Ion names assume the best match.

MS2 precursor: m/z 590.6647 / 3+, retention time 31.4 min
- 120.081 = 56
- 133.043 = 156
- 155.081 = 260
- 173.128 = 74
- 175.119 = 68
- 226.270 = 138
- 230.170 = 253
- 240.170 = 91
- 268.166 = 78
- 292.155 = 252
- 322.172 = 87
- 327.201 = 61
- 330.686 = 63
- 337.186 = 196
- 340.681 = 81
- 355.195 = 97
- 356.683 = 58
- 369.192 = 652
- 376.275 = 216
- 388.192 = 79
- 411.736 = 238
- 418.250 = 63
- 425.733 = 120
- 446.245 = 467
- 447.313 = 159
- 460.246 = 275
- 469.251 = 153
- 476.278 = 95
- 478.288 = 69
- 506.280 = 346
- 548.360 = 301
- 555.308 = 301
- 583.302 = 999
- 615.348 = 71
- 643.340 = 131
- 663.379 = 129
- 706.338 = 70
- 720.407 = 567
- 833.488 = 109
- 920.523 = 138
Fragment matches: y(1) +K(tmt) at 376.275, y(2) +A at 447.313, y(3) +T at 548.360, y(5) +GD at 720.407, y(6) +I at 833.488, y(7) +S at 920.523, b(2) +(tmt)-SE at 446.245, b(3) +H at 583.302, b(3)^2 at 292.155, b(4)^2 +P at 340.681, b(5)^2 +G at 369.192, b(6)^2 +L at 425.733, b(7)^2 +S at 469.251, b(7)-H2O^2 at 460.246, a(2) at 418.250, a(3) at 555.308, internal PG at 155.081, internal PGL at 268.166, internal PGLS at 355.195, intact tag at 230.170
Candidate peptides:
  (tmt)-SEHPGLSIGDTAK(tmt)	very strong, 99%
PTMs: a TMT 6/10/11-plex tag on the N-terminus and a TMT 6/10/11-plex tag on K13 | Calculated monoisotopic mass: 1768.9725 Da | Precursor mass error: -0.1 ppm | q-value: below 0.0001 | From protein: High mobility group protein B2 (HMGB2, P26583) | Location: 115-127 | Protein's organism: Homo sapiens | Precursor neutral mass: 1768.972 Da | Residues the ladder does not order: S1-E2, G9-D10

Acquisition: In terms of species, the sample is from Homo sapiens. Sample conditions: strain: SaOS-2; material: osteosarcoma cells; tmt mix: MST4 overexpression and empty vector control, three replicates each. Cleavage enzyme: trypsin. Instrument: Orbitrap Fusion (fragmentation by HCD).